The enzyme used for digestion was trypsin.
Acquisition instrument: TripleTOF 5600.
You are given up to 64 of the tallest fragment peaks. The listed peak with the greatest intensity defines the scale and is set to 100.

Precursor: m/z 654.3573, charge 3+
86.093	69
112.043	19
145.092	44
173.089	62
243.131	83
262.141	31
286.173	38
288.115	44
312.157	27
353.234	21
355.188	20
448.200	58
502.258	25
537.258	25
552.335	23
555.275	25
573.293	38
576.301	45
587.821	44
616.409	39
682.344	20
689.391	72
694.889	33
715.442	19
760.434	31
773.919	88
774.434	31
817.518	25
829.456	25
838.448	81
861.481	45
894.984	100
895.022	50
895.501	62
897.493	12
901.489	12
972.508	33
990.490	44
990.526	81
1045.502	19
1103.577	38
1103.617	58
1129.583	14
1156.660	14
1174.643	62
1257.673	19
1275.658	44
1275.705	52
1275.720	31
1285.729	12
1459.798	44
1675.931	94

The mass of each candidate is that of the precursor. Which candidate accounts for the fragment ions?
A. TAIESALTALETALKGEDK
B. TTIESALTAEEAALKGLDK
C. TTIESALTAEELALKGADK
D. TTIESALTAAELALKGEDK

A, that is, TAIESALTALETALKGEDK. Matched ions (b and y): 20 for A, 1 for B, 1 for C and 5 for D.

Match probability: 99%
Explained peaks: y2 at 262.141; y4 at 448.200; y5 at 576.301; y6 at 689.391; y7 at 760.434; y8 at 861.481; y9 at 990.526; y10 at 1103.577; y11 at 1174.643; y11^2 at 587.821; y12 at 1275.658; y13^2 at 694.889; y14 at 1459.798; y15^2 at 773.919; y16^2 at 838.448; y17^2 at 894.984; b2 at 173.089; b3 at 286.173; b5 at 502.258; b6 at 573.293; y9-H2O at 972.508; y12-H2O at 1257.673; b6-H2O at 555.275